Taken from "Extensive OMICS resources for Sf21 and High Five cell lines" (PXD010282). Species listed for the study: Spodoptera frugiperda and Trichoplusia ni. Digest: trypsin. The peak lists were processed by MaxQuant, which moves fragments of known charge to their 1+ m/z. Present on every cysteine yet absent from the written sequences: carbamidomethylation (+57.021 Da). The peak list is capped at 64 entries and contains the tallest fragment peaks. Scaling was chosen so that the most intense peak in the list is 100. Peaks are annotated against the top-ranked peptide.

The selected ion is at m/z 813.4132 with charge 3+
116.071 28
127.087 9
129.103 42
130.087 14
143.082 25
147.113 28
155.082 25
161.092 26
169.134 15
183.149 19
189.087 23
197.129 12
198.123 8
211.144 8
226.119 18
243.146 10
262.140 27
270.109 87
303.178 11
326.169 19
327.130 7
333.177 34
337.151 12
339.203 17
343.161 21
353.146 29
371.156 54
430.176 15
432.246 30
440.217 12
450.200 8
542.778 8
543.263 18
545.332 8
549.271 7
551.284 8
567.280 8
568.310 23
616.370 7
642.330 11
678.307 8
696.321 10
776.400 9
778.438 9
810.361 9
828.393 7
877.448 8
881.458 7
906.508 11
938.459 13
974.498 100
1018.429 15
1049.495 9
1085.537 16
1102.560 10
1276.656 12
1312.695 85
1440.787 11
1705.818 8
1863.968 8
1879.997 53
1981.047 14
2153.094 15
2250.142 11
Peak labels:
  147.113 y1 +K
  262.140 y2 +D
  333.177 y3 +A
  432.246 y4 +V
  545.332 y5 +I
  616.370 y6 +A
  776.400 y7 +C
  877.448 y8 +T
  974.498 y9 +P
  1102.560 y10 +Q
  1312.695 y12 +PI
  1440.787 y13 +K
  1879.997 y17
  1981.047 y18 +T
  2153.094 y20 +GD
  2250.142 y21 +P
  189.087 b2 +ST
  343.161 b4 +PG
  129.103 y1-H2O
  130.087 y1-NH3
  1085.537 y10-NH3
  542.778 y10-H2O^2
  938.459 b18-H2O^2
  161.092 a2
  127.087 internal-PG-CO
  155.082 internal-PG
  169.134 internal-PV-CO
  183.149 internal-PI-CO
  197.129 internal-PV
  198.123 internal-QP-CO
  211.144 internal-PI
  226.119 internal-QP
  243.146 internal-NK
  270.109 internal-PGD
  326.169 internal-PVE
  339.203 internal-PIQ
  371.156 internal-TPGD
  430.176 internal-PTCA
  440.217 internal-PVEN
  543.263 internal-PTCAI
  567.280 internal-PGDTPV
  568.310 internal-PVENK
  642.330 internal-PTCAIV
Top candidate: STPGDTPVENKPIQPTCAIVADK (99%)
PTMs: only the fixed ones
Chemical formula: C104H172N28O37S
Calculated mass: 2437.2159 Da
Explained intensity: 80%
Bond coverage: 17 of 22
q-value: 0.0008